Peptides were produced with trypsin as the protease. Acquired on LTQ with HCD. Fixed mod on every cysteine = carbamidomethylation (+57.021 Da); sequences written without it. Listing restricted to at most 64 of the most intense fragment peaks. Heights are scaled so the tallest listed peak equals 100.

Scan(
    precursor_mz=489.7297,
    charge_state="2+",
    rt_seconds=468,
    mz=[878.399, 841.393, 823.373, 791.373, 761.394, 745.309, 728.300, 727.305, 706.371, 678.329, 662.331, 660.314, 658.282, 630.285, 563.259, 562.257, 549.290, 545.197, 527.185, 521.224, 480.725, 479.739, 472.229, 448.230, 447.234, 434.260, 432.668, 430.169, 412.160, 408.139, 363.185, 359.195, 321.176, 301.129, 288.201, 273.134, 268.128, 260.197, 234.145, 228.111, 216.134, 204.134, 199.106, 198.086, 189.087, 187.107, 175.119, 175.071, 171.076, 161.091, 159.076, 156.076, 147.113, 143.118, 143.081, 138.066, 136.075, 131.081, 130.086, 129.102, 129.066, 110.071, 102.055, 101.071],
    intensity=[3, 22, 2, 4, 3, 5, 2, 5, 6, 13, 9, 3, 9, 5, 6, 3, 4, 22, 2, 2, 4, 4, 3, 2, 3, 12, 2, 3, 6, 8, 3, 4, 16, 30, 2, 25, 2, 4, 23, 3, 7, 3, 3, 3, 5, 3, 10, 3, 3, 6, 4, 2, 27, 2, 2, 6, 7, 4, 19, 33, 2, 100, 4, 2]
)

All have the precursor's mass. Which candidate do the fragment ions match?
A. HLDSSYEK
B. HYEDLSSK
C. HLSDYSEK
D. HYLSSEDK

Answer B: HYEDLSSK.

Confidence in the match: secure, 99%
Assignments:
102.055	immonium E
110.071	immonium H
129.102	y1-H2O
130.086	y1-NH3
136.075	immonium Y
147.113	y1
175.071	SS internal
216.134	y2-H2O
234.145	y2
273.134	a2
301.129	b2
321.176	y3
408.139	YED internal
412.160	b3-H2O
430.169	b3
434.260	y4
480.725	precursor-H2O²⁺
521.224	YEDL internal
527.185	b4-H2O
545.197	b4
549.290	y5
630.285	a5
658.282	b5
660.314	y6-H2O
678.329	y6
727.305	b6-H2O
745.309	b6
841.393	y7